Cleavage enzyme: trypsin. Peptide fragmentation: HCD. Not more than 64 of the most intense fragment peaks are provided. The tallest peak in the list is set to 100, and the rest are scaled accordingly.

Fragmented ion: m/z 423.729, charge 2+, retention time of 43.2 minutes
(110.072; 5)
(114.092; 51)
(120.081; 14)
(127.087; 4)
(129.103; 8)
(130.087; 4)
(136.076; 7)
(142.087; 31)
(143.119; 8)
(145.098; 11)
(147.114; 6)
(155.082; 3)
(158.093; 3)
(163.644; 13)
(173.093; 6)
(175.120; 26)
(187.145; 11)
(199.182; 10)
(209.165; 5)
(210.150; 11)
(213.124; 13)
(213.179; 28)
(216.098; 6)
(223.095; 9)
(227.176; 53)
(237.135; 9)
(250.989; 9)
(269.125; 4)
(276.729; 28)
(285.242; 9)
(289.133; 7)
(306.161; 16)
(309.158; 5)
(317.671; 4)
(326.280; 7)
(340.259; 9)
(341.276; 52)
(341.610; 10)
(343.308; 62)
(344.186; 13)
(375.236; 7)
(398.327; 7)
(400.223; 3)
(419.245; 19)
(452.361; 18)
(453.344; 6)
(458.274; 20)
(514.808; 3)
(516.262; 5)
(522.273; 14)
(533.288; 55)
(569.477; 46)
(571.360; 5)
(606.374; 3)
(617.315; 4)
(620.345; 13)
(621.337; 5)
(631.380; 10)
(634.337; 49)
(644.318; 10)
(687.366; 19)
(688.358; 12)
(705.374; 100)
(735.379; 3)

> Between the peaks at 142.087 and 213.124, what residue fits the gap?
That is a gap of 71.037, so it matches alanine (A) (residue mass 71.037).

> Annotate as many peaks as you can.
[(175.120, "y1"), (306.161, "y2"), (419.245, "y3"), (533.288, "y4"), (634.337, "y5"), (317.671, "y5(2+)"), (705.374, "y6"), (142.087, "b1"), (213.124, "b2"), (158.093, "y1-NH3"), (289.133, "y2-NH3"), (516.262, "y4-NH3"), (617.315, "y5-NH3"), (309.158, "y5-NH3(2+)"), (687.366, "y6-H2O"), (344.186, "y6-H2O(2+)"), (114.092, "a1"), (145.098, "int(AT-CO)"), (155.082, "int(AT-H2O)"), (173.093, "int(AT)"), (216.098, "int(TN)"), (400.223, "int(ATNI)")]

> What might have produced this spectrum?
(+42.01)-VATNIMR [99%]